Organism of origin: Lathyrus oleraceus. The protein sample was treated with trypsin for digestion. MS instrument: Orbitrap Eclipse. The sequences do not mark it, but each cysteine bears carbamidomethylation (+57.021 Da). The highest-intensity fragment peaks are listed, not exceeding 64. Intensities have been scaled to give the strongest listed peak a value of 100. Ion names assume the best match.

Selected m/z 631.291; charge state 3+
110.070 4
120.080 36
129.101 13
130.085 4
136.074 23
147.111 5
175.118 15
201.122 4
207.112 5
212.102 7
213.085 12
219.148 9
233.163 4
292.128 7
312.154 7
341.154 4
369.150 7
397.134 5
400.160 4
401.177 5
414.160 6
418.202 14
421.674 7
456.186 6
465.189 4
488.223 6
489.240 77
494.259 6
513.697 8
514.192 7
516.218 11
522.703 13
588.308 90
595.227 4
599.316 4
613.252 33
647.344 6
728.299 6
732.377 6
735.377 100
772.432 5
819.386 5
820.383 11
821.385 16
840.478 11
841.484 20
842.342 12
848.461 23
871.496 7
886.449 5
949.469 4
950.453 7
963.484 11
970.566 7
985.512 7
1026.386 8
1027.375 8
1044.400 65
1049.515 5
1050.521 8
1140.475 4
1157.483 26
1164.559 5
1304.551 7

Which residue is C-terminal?
That is arginine (R).

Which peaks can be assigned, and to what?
{"110.07": "H immonium", "120.08": "F immonium", "175.12": "y1", "212.10": "int. PN", "213.09": "int. DP", "341.15": "a4", "369.15": "b4", "400.16": "int. HFD", "401.18": "y3-NH3", "414.16": "int. DPNS", "418.20": "y3", "421.67": "b8++", "456.19": "b9-H2O++", "465.19": "b9++", "488.22": "a5", "489.24": "y4", "513.70": "b10-H2O++", "514.19": "b10-NH3++", "516.22": "b5", "522.70": "b10++", "588.31": "y5", "728.30": "b7", "735.38": "y6", "842.34": "b8", "848.46": "y7", "963.48": "y8", "1026.39": "b10-H2O", "1027.38": "b10-NH3", "1044.40": "b10", "1050.52": "y9", "1157.48": "b11", "1164.56": "y10", "1304.55": "b12"}

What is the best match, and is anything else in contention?
SGSHFDPNSDLFVANER
Match probability: 0.99